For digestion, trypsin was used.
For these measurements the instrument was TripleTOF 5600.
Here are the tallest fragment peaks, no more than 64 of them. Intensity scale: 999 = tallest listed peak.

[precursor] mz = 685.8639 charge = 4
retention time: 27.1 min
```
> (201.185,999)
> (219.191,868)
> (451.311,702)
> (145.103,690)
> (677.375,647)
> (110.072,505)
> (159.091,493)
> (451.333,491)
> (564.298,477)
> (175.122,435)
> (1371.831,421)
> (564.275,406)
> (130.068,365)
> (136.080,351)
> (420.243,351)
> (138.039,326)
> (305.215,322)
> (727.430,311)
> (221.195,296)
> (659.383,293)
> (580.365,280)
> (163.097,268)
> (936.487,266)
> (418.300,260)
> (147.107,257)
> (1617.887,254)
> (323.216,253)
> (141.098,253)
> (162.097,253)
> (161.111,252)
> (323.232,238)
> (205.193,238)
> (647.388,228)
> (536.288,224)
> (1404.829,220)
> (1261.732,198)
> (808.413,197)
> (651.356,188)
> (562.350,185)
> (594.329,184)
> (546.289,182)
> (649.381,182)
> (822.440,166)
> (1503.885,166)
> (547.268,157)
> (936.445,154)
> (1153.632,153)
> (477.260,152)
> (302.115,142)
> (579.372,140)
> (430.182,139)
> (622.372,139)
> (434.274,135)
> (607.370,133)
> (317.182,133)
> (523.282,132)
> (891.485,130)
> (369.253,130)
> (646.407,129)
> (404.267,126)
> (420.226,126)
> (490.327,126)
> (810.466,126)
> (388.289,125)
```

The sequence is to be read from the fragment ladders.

The neutral mass calculated from the precursor m/z 685.8639 and charge 4+ is 2739.426 Da.

y-ion series, C-terminus onward, starting at 19.018 (water plus a proton):
y1 451.311: +432.293 = K(+304.21)
y2 580.365: +129.054 = E
y3 727.430: +147.065 = F
y ion 1404.829: +677.399 = an unresolved gap
y ion 1503.885: +99.056 = V
How far from the last y ion to MH+? 1236.55 = an unresolved gap

b ions: N-terminus first, starting mass one proton (1.007):
b1 420.243: +419.236 = D with the terminal +304.21
b2 477.260: +57.017 = G
b3 564.298: +87.038 = S
b4 677.375: +113.077 = L/I
b5 808.413: +131.038 = M
b6 936.487: +128.074 = Q

Joining the ladders at b 936.487 and y 1503.885: 301.07 = an unresolved gap

That gives [iTRAQ8plex]-DGSLMQ[301.07]V[677.399]FEK[iTRAQ8plex]; these steps do not settle the rest. I and L are not distinguished.

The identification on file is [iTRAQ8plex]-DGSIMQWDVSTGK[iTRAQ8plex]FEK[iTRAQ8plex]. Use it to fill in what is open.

WD weighs 301.106, for the gap of 301.07.
STGK[iTRAQ8plex] weighs 677.401, for the gap of 677.399.
Total: 2739.467 Da calculated, 2739.426 Da from the precursor.

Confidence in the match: very high
Peak assignments:
| m/z | ion |
|---|---|
| 451.311 | y1 +K[iTRAQ8plex] |
| 580.365 | y2 +E |
| 727.430 | y3 +F |
| 1404.829 | y7 |
| 1503.885 | y8 +V |
| 420.243 | b1 +[iTRAQ8plex]-D |
| 477.260 | b2 +G |
| 564.298 | b3 +S |
| 677.375 | b4 +I |
| 808.413 | b5 +M |
| 936.487 | b6 +Q |
| 562.350 | y2-18 |
| 546.289 | b3-18 |
| 536.288 | a3 |
| 649.381 | a4 |
| 159.091 | W immonium |
| 305.215 | cleaved tag |